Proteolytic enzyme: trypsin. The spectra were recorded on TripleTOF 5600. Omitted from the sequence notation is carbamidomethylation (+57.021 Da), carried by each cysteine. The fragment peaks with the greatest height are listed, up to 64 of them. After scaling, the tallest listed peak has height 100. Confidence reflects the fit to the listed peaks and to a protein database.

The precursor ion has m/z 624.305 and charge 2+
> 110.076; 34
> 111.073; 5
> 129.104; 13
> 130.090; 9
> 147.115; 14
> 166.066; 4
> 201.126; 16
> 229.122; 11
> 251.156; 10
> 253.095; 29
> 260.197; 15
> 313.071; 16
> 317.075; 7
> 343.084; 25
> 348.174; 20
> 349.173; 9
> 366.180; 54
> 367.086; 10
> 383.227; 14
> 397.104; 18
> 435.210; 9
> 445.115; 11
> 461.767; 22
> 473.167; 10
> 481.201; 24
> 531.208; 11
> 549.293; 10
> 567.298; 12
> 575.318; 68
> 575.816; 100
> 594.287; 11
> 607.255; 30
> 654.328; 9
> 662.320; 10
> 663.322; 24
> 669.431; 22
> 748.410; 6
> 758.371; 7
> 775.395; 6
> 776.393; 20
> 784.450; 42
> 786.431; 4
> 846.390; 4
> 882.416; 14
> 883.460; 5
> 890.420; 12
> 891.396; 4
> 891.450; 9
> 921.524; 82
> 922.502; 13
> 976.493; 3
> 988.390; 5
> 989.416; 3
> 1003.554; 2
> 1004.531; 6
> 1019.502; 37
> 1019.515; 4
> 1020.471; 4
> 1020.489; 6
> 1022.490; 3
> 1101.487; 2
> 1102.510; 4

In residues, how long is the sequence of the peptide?
10 residues in total.

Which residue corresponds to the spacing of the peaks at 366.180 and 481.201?
gap=115.021; residue=aspartate (D); residue mass=115.027

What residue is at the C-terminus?
Lysine (K).

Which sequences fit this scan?
DIHDIS[Phospho]LNLK
Estimated probability: 99%

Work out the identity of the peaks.
129.104 -> y1-H2O; 147.115 -> y1; 201.126 -> a2; 229.122 -> b2; 253.095 -> int. HD; 260.197 -> y2; 366.180 -> b3; 481.201 -> b4; 575.318 -> precursor-H3PO4 2+; 594.287 -> b5; 654.328 -> y5; 663.322 -> b6-H3PO4; 669.431 -> y6-H3PO4; 776.393 -> b7-H3PO4; 784.450 -> y7-H3PO4; 882.416 -> y7; 890.420 -> b8-H3PO4; 921.524 -> y8-H3PO4; 1019.502 -> y8; 1101.487 -> b9